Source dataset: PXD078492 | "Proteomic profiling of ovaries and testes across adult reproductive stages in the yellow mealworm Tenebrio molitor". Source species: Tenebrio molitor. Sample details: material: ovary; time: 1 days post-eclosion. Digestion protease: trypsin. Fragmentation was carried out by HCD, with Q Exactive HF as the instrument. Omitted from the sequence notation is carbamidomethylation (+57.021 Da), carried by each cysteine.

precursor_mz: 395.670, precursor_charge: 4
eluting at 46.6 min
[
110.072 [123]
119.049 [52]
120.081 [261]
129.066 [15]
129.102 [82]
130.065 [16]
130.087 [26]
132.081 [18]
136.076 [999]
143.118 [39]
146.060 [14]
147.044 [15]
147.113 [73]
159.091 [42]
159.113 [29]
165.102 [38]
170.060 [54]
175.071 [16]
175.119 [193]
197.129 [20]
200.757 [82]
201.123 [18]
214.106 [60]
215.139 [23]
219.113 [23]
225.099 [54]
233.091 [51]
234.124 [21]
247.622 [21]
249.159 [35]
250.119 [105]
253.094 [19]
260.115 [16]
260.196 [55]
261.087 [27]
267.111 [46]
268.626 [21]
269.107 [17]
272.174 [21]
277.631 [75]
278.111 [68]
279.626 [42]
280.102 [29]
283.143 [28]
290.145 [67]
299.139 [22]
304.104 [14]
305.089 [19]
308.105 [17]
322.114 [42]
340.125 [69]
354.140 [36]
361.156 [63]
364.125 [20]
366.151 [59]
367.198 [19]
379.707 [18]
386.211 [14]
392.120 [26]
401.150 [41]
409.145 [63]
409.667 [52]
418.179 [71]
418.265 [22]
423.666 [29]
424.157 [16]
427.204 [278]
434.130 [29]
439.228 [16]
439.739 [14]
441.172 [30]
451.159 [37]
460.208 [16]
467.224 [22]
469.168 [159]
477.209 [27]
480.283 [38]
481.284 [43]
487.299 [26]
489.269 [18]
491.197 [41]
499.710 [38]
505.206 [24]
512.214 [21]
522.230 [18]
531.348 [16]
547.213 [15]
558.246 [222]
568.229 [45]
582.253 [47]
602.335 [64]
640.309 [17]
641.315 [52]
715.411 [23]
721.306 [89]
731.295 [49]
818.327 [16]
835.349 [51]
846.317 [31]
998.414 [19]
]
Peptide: DSHEIYNYMHDR (confident, 99%)
Modified residues: none
Calculated mass: 1578.6521 Da
Intensity explained: 58%
Cleavages seen: 9 of 11
Order not shown by the fragments: D1-H3
Marked peaks:
136.08,imm(Y)
427.20,y3
558.25,y4
175.12,y1
469.17,b4
110.07,imm(H)
250.12,internal YN-CO
721.31,y5
418.18,y6 2+
340.13,b3
278.11,internal YN
290.15,y2
361.16,y5 2+
214.11,y3 2+
225.10,internal SH
409.67,y6-NH3 2+
835.35,y6
582.25,b5
568.23,b9-H2O 2+
279.63,y4 2+
322.11,b3-H2O
491.20,y7-NH3 2+
499.71,y7 2+
451.16,b4-H2O
354.14,internal SHE
441.17,a4
467.22,internal SHEI
998.41,y7
253.09,internal HD
269.11,internal MH
175.07,a2
818.33,y6-NH3